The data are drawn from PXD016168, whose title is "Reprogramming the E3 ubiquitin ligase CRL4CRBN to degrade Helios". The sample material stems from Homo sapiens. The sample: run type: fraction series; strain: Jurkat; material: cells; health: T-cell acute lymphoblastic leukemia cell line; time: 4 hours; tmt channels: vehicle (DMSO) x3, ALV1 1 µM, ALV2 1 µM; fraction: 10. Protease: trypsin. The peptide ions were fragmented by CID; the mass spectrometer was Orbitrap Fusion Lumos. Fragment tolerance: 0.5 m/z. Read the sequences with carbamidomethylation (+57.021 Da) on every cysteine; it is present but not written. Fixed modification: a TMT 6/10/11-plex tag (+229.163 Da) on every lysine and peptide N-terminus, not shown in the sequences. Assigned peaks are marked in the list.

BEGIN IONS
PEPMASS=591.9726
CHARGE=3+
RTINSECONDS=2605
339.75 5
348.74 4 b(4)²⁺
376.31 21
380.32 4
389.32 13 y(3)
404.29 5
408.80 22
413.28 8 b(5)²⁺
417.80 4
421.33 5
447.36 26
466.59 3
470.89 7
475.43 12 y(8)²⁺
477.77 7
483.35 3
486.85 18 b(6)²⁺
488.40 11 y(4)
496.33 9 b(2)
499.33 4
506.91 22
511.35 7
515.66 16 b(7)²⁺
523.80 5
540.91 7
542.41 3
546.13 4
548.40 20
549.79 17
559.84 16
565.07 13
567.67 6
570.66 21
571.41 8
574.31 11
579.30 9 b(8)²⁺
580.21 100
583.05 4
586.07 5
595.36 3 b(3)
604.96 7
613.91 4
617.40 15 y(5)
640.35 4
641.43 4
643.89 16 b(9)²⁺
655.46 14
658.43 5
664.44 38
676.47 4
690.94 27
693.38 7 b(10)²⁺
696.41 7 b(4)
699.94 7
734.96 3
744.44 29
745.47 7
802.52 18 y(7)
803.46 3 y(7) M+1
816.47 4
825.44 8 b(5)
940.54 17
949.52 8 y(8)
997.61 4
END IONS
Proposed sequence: HEVTEM[Oxidation]GQEVTLR
Estimated confidence: 0.99
Modified residues: oxidation on M6
Molecular formula: C71[13C]4H125N20[15N]O26S
Calculated monoisotopic mass: 1772.8930 Da
Precursor mass error: +1.7 ppm
Matched intensity: 25%
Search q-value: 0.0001
Precursor neutral mass: 1772.896 Da
Order not shown by the fragments: H1-E2, T11-R13